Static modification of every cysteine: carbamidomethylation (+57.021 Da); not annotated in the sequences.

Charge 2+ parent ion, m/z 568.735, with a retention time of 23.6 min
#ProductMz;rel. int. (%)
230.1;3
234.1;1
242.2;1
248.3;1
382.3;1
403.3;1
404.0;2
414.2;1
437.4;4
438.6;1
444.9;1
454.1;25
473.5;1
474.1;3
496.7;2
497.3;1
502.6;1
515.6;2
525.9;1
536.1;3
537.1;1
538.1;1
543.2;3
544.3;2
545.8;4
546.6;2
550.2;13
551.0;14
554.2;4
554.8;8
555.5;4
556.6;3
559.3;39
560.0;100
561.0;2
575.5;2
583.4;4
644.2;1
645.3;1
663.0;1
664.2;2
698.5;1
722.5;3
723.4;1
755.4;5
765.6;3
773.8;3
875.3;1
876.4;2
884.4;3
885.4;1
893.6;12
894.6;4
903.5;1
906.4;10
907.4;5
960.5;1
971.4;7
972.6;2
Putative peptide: (fo)-HSEGDYWSK (favoured, 75%); none of these (outside chance, 25%)
Neutral mass: 1135.455 Da
Annotated peaks: [(536.1, "b5-H2O"), (537.1, "b5-H2O 13C"), (554.2, "b5"), (560.0, "precursor-H2O²⁺"), (583.4, "y4"), (755.4, "y6"), (884.4, "y7"), (971.4, "y8"), (972.6, "y8 13C")]

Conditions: This sample is of Verticillium longisporum origin. Sample details: strain: Vl43; material: culture supernatant (exoproteome); medium: simulated xylem medium; time: 4 days in test medium after 4 days pre-culture. The digest was prepared with trypsin. Instrument used: LTQ Orbitrap Velos. Fragmentation used: CID. Fragments were measured at unit resolution, so match them within 0.5 m/z.